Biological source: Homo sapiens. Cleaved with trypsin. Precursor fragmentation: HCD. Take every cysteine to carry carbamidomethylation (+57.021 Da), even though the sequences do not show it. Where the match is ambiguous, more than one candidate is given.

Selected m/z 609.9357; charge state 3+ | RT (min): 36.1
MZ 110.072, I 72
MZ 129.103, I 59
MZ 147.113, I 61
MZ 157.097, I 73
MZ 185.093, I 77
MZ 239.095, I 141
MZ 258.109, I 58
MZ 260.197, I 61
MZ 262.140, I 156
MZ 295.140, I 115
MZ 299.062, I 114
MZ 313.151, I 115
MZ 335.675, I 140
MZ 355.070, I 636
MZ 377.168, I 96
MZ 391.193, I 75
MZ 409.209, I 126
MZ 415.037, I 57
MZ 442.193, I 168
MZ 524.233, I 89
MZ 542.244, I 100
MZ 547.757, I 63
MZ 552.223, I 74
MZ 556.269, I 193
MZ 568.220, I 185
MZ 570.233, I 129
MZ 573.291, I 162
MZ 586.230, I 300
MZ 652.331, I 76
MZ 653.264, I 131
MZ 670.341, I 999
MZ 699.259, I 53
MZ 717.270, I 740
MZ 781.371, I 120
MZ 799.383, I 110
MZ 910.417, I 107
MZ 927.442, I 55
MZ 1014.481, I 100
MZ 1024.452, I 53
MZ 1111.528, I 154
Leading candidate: HM[Oxidation]DSVMPSQEPPVDDK (likely, 80%); alternatively HMDSVM[Oxidation]PSQEPPVDDK (long shot, 20%)
Peak identities, assuming the first: 670.341 -> y6, 717.270 -> b6, 586.230 -> b5, 556.269 -> y10++, 568.220 -> b5-H2O, 442.193 -> internal PSQE, 573.291 -> y5, 262.140 -> y2, 1111.528 -> y10, 335.675 -> y6++, 409.209 -> internal PPVD, 781.371 -> y7-H2O, 295.140 -> internal PSQ-H2O, 313.151 -> internal PSQ, 799.383 -> y7, 910.417 -> y8-NH3, 1014.481 -> y9, 377.168 -> y3, 524.233 -> internal PPVDD, 185.093 -> internal PS, 652.331 -> y6-H2O, 391.193 -> y7-H2O++, 157.097 -> internal PS-CO, 110.072 -> immonium H, 547.757 -> y10-NH3++, 147.113 -> y1, 129.103 -> y1-H2O, 258.109 -> internal QE, 927.442 -> y8, 699.259 -> b6-H2O